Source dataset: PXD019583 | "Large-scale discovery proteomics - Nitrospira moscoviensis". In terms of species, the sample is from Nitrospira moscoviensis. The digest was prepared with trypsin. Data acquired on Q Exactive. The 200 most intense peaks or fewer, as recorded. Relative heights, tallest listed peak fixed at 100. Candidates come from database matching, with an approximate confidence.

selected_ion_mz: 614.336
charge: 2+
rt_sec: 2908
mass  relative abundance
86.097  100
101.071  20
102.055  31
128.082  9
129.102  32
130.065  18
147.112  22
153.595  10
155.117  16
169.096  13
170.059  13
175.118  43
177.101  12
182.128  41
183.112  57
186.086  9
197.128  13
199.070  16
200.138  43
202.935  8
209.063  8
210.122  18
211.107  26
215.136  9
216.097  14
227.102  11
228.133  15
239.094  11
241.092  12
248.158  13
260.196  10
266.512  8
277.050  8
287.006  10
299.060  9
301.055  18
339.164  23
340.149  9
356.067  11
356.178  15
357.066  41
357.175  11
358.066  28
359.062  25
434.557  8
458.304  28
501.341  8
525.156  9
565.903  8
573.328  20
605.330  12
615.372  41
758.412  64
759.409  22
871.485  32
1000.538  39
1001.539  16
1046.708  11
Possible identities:
1. QVEIGQDVLAR, probability 0.99
Modifications: none; Formula: C52H90N16O18; Share of listed intensity explained: 48%; Cleavages seen: 6 of 10; Protein: Exodeoxyribonuclease 7 large subunit (xseA, A0A0K2GHV3); Location: 386-396; Taxon: Nitrospira moscoviensis; Order not fixed by the main ion series: Q1-V2, G5-Q6, V8-A10
Ions assigned: 175.118 -> y1, 458.304 -> y4, 573.328 -> y5, 758.412 -> y7, 871.485 -> y8, 1000.538 -> y9, 228.133 -> b2, 357.175 -> b3, 210.122 -> b2-H2O, 211.107 -> b2-NH3, 339.164 -> b3-H2O, 340.149 -> b3-NH3, 101.071 -> a1, 200.138 -> a2, 605.330 -> precursor-H2O++, 186.086 -> int GQ, 86.097 -> immonium L/I, 102.055 -> immonium E, 759.409 -> y7 isotope, 1001.539 -> y9 isotope